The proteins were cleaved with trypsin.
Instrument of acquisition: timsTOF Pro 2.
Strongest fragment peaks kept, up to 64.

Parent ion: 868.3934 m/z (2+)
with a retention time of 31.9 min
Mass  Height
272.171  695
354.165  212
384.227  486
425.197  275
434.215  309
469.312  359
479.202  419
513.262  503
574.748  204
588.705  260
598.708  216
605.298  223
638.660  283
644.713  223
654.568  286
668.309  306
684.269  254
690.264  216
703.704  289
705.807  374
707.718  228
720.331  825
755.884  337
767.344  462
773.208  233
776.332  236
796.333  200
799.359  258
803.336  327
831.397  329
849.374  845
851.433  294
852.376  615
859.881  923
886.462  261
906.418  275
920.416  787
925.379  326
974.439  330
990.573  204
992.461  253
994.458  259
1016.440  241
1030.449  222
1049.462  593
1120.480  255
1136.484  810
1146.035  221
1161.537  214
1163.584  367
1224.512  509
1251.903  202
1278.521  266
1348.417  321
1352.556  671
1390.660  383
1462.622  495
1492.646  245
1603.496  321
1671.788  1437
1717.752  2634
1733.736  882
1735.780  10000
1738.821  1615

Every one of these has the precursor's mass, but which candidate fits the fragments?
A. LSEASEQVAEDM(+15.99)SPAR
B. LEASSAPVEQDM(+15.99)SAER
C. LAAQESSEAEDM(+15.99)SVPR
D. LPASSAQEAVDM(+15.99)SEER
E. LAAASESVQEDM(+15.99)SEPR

LAAQESSEAEDM(+15.99)SVPR, candidate C. Matched b and y ions: 1 for A, 1 for B, 13 for C, 0 for D and 2 for E.

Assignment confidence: 99%
Peak identities: y2 at 272.171; b4 at 384.227; b5 at 513.262; y5 at 605.298; y6 at 720.331; y14^2+ at 776.332; b8-NH3 at 799.359; y15-NH3^2+ at 803.336; y7 at 849.374; precursor-NH3^2+ at 859.881; y8 at 920.416; b10 at 1016.440; y9 at 1049.462; y10 at 1136.484; b12 at 1278.521; y12 at 1352.556; y13-H2O at 1462.622; precursor at 1735.780